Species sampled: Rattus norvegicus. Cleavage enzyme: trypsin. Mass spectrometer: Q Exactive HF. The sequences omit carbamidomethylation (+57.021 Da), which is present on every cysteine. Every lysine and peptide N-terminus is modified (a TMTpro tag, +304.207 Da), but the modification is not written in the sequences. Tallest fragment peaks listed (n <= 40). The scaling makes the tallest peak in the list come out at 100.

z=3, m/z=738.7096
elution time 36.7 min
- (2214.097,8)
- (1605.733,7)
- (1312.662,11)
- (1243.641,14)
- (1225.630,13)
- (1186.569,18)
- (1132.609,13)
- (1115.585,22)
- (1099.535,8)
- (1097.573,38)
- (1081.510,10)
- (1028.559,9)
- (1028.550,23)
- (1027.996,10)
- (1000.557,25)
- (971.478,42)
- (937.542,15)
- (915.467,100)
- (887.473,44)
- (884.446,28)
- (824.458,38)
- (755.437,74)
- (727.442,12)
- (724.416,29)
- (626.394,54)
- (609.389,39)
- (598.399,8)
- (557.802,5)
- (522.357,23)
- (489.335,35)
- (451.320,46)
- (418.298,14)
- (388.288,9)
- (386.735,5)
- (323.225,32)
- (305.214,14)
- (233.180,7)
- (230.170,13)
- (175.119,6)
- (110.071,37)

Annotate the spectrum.
mz,ion
451.320,y1 +K
522.357,y2 +A
609.389,y3 +S
724.416,y4 +D
884.446,y5 +C
971.478,y6 +S
1099.535,y7 +Q
1186.569,y8 +S
418.298,b1 +L
489.335,b2 +A
626.394,b3 +H
755.437,b4 +E
915.467,b5 +C
1028.550,b6 +L
1115.585,b7 +S
1243.641,b8 +Q
1605.733,b11 +SCD
1097.573,b7-H2O
1225.630,b8-H2O
1312.662,b9-H2O
598.399,a3
727.442,a4
887.473,a5
1000.557,a6
110.071,imm(H)
305.214,tag ion

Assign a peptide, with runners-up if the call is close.
LAHECLSQSCDSAK
How sure: 0.99
Lower-ranked matches: none

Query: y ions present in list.
y1, y2, y3, y4, y5, y6, y7 and y8.

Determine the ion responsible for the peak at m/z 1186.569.
The ion y8 accounts for m/z 1186.569: the last 8 residues (SQSCDSAK), charge 1+.

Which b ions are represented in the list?
b1, b2, b3, b4, b5, b6, b7, b8 and b11.